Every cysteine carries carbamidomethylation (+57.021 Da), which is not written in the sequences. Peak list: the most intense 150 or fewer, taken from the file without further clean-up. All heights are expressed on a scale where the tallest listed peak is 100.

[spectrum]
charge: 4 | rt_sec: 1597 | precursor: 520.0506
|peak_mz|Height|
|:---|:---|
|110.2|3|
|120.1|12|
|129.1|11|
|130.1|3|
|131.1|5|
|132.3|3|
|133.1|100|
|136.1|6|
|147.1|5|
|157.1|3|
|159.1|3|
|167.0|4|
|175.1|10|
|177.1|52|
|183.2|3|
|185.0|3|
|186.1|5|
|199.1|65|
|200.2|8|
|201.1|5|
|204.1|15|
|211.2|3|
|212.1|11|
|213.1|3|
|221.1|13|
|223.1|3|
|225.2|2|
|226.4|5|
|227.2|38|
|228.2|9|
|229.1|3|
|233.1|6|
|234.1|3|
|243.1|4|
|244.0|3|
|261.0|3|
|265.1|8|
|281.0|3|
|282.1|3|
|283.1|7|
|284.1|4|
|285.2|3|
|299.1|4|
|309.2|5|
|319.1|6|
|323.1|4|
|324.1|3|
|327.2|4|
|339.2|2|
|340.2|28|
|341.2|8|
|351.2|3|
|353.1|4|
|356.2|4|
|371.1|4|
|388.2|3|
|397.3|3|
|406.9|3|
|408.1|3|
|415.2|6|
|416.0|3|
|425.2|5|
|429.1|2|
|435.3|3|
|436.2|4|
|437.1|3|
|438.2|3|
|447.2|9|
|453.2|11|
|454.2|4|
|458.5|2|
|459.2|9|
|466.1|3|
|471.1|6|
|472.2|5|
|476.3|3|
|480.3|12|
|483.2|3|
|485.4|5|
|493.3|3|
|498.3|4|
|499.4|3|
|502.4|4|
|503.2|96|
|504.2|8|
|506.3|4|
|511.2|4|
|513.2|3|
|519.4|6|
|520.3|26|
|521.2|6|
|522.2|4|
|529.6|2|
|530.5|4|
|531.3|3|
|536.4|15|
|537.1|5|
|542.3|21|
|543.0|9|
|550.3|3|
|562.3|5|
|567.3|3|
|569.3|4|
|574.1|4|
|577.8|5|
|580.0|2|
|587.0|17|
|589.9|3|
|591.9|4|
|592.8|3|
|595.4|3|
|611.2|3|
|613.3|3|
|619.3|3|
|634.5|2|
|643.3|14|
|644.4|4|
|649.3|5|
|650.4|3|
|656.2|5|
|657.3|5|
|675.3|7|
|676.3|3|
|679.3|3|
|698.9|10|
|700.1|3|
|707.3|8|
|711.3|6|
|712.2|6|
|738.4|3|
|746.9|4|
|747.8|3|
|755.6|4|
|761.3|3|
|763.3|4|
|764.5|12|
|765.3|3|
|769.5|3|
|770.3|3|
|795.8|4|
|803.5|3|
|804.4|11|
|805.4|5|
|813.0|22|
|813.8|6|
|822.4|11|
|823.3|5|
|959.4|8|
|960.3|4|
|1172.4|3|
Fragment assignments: 147.1 y1, 204.1 y2, 319.1 y3, 447.2 y4, 562.3 y5, 675.3 y6, 822.4 y7, 480.3 y8²⁺, 587.0 y10²⁺, 643.3 y11²⁺, 707.3 y12²⁺, 813.0 y14²⁺, 542.3 y14³⁺, 227.2 b2, 340.2 b3, 129.1 y1-H2O, 199.1 a2, 764.5 y13²⁺ or a7, 120.1 Imm-F, 676.3 y6 13C, 823.3 y7 13C
Match: LILLPNQINVHFIDKDGK, very high, 99%
Calculated mass: 2076.1732 Da; Mass error: +0.1 ppm; Explained intensity: 28%; Bond coverage: 14 of 17; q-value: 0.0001; Protein: Serine/threonine-protein kinase polo (polo, P52304); Location: 423-440; Species: Drosophila melanogaster; Neutral mass: 2076.173 Da; Residues the ladder does not order: P5-N6, N9-V10

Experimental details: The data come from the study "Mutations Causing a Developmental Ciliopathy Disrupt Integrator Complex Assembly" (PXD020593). The study covers Drosophila melanogaster and Homo sapiens. Sample details: strain: S2. Proteins were subjected to digestion with trypsin. Instrument = Orbitrap Fusion. Low-resolution MS/MS; allow 0.5 m/z on fragment masses.